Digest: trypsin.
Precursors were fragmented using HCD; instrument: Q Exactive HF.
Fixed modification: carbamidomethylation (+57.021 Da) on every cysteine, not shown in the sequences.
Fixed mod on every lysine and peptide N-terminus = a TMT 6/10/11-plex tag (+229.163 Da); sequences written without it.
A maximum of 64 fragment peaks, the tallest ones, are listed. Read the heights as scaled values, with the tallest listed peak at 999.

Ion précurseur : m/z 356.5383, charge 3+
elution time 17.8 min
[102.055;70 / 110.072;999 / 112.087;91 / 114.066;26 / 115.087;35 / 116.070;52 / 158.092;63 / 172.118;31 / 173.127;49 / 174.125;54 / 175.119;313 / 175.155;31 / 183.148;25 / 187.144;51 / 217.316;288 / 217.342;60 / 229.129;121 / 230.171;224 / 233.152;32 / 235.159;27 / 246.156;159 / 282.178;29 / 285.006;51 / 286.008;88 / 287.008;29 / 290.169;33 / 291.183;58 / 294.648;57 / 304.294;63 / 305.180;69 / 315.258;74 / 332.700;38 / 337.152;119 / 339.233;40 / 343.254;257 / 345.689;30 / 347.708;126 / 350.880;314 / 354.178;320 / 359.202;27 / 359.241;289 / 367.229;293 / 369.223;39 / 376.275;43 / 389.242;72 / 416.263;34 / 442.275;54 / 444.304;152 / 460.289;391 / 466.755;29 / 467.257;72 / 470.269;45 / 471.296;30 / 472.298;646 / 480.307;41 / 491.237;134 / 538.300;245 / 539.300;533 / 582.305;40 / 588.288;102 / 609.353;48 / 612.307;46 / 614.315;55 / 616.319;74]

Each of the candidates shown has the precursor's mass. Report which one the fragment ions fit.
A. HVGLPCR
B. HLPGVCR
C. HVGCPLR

(B)

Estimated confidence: good
Peaks accounted for:
  175.119 y1
  491.237 y4
  588.288 y5
  294.648 y5²⁺
  367.229 b1
  480.307 b2
  158.092 y1-NH3
  339.233 a1
  110.072 imm(H)
  112.087 imm(R-NH3)
  230.171 tag ion